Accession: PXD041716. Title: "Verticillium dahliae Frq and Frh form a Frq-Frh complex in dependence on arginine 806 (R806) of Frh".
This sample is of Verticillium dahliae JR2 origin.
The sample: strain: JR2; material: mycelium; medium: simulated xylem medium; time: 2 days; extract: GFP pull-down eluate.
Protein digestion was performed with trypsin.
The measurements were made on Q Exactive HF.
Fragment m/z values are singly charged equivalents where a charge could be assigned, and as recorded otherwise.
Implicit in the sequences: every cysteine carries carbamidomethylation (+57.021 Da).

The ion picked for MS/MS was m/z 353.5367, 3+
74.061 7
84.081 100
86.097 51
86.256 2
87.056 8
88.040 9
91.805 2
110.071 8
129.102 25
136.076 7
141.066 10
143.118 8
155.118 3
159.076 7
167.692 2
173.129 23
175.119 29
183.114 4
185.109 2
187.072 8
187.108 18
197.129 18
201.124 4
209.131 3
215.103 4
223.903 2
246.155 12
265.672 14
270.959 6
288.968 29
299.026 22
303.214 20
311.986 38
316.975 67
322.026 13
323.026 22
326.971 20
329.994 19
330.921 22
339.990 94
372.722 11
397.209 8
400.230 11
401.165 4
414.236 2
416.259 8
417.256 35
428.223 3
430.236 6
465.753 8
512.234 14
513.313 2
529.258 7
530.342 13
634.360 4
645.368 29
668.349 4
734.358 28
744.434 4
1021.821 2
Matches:
1. KADVDLNKR: 0.99
Modifications: none | Molecular formula: C44H79N15O15 | Monoisotopic mass: 1057.5880 Da | Error: +0.2 ppm | Intensity explained: 41% | Protein's organism: Verticillium dahliae
Labelled peaks: {"84.081": "imm(K-NH3)", "86.097": "imm(L/I)", "417.256": "y3", "645.368": "y5", "175.119": "y1", "303.214": "y2", "512.234": "b5-NH3", "265.672": "y4^2", "530.342": "y4", "372.722": "y6^2", "400.230": "y3-NH3", "88.040": "imm(D)", "87.056": "imm(N)", "465.753": "y8^2", "397.209": "b4-NH3", "529.258": "b5", "430.236": "y7^2", "744.434": "y6", "401.165": "internal ADVD", "183.114": "b2-NH3", "209.131": "y3^2", "513.313": "y4-NH3", "414.236": "b4"}